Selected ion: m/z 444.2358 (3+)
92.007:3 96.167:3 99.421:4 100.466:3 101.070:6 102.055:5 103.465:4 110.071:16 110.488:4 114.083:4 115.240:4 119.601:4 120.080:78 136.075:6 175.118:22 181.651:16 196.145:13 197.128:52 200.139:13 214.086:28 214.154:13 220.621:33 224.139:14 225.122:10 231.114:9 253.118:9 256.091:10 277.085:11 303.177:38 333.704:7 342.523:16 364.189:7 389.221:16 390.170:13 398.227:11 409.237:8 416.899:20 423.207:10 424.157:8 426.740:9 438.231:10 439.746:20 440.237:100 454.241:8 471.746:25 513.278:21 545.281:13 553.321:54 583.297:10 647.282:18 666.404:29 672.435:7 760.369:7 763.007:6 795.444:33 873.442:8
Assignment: QLFM(ox)ELLHQR (prob. 99%)
Explained intensity: 69%
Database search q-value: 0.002
Observed mass: 1329.686 Da
Fragment assignments: y3 440.237, immonium F 120.080, y4 553.321, y2 303.177, y6 795.444, y3^2+ 220.621, y5 666.404, y7^2+ 471.746, y1 175.118, y8-64^2+ 513.278, y7-64^2+ 439.746, b5-18 647.282, b3 389.221, immonium H 110.071, b2-18 224.139, y8^2+ 545.281, int. M(ox)EL 390.170, a2 214.154, y6^2+ 398.227, int. M(ox)E 277.085, y3-17 423.207, p-18^3+ 438.231, b2-17 225.122, b7-18 873.442, y5^2+ 333.704, b6-18 760.369, a1 101.070, immonium E 102.055

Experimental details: In terms of species, the sample is from Arabidopsis thaliana. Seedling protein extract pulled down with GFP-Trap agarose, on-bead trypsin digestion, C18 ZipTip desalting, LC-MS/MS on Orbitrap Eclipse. Experimental condition: material: seedlings; time: 1 week old; genotype: gyf-1 complemented with pGYF1-GYF1-GFP; treatment: GFP-Trap pull-down; extract: GFP-Trap immunoprecipitate, on-bead digest. The enzyme used for digestion was trypsin. Measured on Orbitrap Eclipse (HCD).